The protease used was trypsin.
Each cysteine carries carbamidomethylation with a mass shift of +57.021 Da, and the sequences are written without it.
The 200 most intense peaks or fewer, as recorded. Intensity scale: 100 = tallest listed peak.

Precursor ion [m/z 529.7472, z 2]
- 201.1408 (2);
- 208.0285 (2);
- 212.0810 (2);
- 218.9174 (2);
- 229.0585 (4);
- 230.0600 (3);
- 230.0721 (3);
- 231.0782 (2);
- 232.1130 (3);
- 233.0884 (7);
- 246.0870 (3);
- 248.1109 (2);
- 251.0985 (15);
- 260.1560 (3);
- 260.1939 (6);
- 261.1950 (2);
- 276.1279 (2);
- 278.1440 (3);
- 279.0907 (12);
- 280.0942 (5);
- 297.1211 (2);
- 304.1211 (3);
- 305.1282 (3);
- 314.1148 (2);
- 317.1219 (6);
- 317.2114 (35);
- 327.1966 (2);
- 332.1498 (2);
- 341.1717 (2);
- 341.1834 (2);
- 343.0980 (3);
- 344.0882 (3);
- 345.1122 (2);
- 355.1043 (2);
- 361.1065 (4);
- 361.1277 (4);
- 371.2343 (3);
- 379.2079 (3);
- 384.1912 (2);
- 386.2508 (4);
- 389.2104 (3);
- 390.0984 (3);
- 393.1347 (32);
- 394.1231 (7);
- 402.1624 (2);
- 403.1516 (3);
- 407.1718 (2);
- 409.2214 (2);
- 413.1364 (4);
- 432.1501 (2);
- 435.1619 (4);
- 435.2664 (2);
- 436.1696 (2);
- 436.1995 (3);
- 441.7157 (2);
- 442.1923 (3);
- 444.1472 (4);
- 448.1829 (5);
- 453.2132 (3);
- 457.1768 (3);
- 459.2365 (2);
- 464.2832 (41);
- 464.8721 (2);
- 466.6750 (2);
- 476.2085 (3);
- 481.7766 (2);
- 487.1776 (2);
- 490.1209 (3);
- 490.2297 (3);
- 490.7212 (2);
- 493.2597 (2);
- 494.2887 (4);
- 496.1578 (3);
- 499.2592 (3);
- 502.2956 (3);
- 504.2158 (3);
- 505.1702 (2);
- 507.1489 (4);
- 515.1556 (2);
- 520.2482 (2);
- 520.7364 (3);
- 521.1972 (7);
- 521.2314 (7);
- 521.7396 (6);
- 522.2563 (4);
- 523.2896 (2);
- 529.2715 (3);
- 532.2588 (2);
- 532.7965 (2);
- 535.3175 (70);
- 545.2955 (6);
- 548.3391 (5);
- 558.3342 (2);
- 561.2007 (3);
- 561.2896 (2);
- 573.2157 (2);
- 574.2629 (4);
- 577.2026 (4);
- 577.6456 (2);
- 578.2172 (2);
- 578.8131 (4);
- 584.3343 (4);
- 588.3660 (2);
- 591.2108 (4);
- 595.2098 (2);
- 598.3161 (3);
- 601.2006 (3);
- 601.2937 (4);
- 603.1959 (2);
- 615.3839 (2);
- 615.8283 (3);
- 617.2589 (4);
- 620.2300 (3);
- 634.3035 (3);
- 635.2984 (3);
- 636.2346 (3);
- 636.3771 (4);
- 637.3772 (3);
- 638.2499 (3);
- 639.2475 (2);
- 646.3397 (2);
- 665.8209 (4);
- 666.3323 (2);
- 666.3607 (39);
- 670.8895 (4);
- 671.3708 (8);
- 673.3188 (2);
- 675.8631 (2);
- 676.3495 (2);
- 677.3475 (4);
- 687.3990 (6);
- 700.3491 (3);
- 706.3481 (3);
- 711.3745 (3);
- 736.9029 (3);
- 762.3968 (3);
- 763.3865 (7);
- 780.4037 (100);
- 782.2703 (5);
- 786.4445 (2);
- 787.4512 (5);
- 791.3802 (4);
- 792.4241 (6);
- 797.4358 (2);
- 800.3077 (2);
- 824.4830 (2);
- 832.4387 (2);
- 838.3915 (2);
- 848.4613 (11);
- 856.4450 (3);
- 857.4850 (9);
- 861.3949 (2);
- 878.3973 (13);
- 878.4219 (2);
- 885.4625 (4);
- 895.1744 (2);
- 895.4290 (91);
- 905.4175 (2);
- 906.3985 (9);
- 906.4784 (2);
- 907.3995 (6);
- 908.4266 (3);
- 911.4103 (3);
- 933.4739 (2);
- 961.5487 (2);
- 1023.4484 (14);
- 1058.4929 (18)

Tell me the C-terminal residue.
Lysine [K].

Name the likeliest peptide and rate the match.
YDNMAFGLK
How sure: confident
Other possibilities: none in contention

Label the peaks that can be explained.
246.0870 (int NM); 251.0985 (a2); 260.1939 (y2); 261.1950 (y2 M+1); 279.0907 (b2); 280.0942 (b2 M+1); 317.2114 (y3); 393.1347 (b3); 407.1718 (int MAFG); 432.1501 (int DNMA); 464.2832 (y4); 507.1489 (b4-NH3); 520.7364 (precursor-H2O++); 521.2314 (precursor-NH3++); 535.3175 (y5); 577.2026 (b5-H2O); 595.2098 (b5); 666.3607 (y6); 763.3865 (y7-NH3); 780.4037 (y7); 782.2703 (b7-NH3); 878.3973 (y8-NH3); 895.4290 (y8); 1058.4929 (precursor)

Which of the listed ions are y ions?
y2, y3, y4, y5, y6, y7 and y8.

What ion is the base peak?
The m/z 780.4037 peak is y7, meaning the last 7 residues (NMAFGLK), charge 1+.

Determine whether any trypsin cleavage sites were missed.
There are none.

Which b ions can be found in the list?
b2, b3 and b5.